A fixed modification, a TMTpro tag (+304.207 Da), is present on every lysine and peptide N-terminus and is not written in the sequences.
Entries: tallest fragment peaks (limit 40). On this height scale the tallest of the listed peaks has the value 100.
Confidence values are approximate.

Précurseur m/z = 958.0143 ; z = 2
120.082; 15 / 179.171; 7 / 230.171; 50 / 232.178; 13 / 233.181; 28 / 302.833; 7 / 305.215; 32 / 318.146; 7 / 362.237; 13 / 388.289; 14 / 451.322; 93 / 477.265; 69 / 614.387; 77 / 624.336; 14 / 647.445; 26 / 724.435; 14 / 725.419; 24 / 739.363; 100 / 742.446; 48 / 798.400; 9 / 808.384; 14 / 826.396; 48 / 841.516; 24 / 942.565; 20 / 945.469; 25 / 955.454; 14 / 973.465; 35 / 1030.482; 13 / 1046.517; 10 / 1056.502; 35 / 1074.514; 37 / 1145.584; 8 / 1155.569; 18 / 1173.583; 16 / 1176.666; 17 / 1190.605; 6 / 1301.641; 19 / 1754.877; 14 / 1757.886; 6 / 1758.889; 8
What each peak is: 120.08 immonium F, 305.22 cleaved tag, 362.24 b1, 451.32 y1, 477.27 b2, 614.39 y2, 624.34 b3, 724.44 y3-H2O, 725.42 y3-NH3, 739.36 b4, 742.45 y3, 798.40 a5, 808.38 b5-H2O, 826.40 b5, 841.52 y4, 942.57 y5, 945.47 a6, 955.45 b6-H2O, 973.47 b6, 1046.52 a7, 1056.50 b7-H2O, 1074.51 b7, 1145.58 a8, 1155.57 b8-H2O, 1173.58 b8, 1176.67 y7, 1301.64 b9
Putative peptide: GDFDSFTVQYK
Estimated confidence: confident, 99%
Competing matches: none in contention
Chemical formula: C76[13C]14H133N15[15N]4O26
Precursor error: +6.3 ppm
Explained intensity: 81%
Bonds covered: 10 of 10
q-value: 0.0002
Measured neutral mass: 1914.014 Da
Residues the ladder does not order: none

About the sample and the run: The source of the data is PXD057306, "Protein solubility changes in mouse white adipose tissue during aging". The specimen is from Mus musculus. Proteolysis: trypsin. The instrument in this experiment was Q Exactive HF; ions were fragmented by HCD.